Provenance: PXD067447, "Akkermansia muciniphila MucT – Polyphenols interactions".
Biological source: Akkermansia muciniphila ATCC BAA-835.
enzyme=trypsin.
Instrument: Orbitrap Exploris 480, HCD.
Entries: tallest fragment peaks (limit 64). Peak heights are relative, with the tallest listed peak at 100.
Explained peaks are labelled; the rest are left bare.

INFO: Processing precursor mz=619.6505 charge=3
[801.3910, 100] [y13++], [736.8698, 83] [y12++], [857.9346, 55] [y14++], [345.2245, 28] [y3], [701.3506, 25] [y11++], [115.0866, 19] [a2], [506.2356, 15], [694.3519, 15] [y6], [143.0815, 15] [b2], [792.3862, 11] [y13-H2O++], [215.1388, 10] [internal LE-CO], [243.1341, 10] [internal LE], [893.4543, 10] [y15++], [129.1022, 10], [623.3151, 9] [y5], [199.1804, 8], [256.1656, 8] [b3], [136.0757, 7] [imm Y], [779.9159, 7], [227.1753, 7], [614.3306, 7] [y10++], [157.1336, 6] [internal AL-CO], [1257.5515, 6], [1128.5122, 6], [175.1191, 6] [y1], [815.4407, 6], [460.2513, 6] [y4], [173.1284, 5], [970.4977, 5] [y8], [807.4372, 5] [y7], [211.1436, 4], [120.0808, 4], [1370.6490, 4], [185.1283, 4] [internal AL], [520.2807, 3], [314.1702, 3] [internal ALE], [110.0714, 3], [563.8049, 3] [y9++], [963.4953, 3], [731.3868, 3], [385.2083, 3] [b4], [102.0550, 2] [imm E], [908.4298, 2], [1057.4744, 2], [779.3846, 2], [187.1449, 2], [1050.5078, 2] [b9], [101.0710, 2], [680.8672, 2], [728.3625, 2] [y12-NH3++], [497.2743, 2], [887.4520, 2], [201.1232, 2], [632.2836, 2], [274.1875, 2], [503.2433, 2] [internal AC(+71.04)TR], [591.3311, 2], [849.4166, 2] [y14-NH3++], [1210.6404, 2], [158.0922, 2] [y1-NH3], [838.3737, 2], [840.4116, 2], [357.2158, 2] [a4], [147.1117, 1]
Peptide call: AALEAC(+71.04)TRYLAYDLGR
Probability: 90%
Modifications: propionamide on C6; Formula: C81H129N23O25S; Precursor mass error: +2.5 ppm; Bonds covered: 14 of 15; Protein match: Enoyl-[acyl-carrier-protein] reductase [NADH] (Amuc_1642, B2UM18); Species: Akkermansia muciniphila